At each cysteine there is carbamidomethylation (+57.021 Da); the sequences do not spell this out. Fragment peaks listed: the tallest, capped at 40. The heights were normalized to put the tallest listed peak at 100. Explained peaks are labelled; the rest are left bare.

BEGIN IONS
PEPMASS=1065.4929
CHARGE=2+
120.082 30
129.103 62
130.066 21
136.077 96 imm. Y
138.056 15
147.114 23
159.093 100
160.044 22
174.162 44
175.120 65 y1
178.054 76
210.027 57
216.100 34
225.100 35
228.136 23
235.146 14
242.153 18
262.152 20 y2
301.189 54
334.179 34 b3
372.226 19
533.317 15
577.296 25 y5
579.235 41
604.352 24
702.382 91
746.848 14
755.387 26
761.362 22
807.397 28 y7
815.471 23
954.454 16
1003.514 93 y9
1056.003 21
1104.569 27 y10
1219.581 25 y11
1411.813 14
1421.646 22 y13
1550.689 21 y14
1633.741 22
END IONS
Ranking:
- GIYVM[Oxidation]ESDDTPVTESDLSR, 90%
Error: +11.4 ppm; Matched intensity: 32%; Species: Homo sapiens; Residues whose order the peaks leave open: G1-Y3, V4-M5, S7-D8, P11-V12, T13-E14, S15-L17

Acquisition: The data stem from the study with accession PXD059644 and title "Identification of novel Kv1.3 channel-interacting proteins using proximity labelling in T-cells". The sample analysed here came from Homo sapiens. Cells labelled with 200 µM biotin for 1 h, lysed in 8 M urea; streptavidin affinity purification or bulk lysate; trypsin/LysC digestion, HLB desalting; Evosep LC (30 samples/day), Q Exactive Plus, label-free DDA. For digestion, trypsin was used. Processing: isotope clusters collapsed and converted to charge 1; other peaks left as measured.